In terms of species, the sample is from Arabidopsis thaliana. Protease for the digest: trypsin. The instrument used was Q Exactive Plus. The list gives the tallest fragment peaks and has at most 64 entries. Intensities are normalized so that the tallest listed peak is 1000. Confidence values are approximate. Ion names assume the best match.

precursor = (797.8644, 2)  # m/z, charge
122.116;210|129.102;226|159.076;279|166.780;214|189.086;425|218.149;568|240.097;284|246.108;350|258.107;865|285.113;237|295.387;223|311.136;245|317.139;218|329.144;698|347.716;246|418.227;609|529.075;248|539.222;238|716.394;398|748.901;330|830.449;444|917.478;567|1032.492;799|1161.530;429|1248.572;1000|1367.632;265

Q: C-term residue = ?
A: Residue: lysine (K).

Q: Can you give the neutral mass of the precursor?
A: 1593.714 Da, obtained as 2 × (m/z − 1.00728).

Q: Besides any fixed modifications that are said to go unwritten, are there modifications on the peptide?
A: No modifications to list.

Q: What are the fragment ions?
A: 218.15 = y2; 418.23 = y4; 716.39 = y7; 830.45 = y8; 917.48 = y9; 1032.49 = y10; 1161.53 = y11; 1248.57 = y12; 189.09 = b2; 129.10 = y1-H2O; 258.11 = b3-H2O; 329.14 = b4-H2O; 159.08 = internal SA; 246.11 = internal SSA

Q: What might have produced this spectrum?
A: TSSASEDSNANLAEAK
Confidence in the match: very high
Alternatives: none in contention

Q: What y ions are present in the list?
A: y2, y4, y7, y8, y9, y10, y11 and y12.

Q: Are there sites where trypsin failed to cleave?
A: No missed cleavages.

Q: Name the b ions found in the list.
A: b2.

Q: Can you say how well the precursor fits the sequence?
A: The calculated value is m/z 797.8632, and the resulting error is +1.5 ppm.